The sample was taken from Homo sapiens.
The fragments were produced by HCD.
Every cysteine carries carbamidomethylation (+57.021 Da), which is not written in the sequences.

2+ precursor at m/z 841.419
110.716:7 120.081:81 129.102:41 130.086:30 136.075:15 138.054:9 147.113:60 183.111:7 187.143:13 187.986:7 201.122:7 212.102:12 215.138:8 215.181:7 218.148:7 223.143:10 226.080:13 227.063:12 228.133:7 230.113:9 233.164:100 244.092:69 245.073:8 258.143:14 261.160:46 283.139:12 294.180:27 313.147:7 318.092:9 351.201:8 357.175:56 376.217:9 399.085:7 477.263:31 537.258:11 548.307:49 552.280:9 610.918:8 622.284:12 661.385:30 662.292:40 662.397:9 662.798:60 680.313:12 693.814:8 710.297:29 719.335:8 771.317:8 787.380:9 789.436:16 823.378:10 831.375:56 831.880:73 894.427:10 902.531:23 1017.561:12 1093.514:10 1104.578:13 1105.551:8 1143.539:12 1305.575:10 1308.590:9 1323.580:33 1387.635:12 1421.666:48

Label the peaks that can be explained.
147.11	y1 +K
376.22	y3 +TQ
477.26	y4 +T
548.31	y5 +A
661.39	y6 +L
789.44	y7 +Q
902.53	y8 +L
1017.56	y9 +D
1104.58	y10 +S
1421.67	y13 +SDD
261.16	b2 +LF
129.10	y1-H2O
130.09	y1-NH3
258.14	y2-NH3
233.16	a2
318.09	SDD internal
357.18	DLQ internal
120.08	Imm-F

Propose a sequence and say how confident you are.
LFSDDSDLQLATTQK [0.99]

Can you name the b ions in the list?
b2.

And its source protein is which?
Importin subunit alpha-7 (KPNA6, O60684), residues 89 to 103.

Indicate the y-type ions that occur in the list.
y1, y3, y4, y5, y6, y7, y8, y9, y10 and y13.

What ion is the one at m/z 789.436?
That's y7 at m/z 789.436, in other words the last 7 residues (QLATTQK), charge 1+.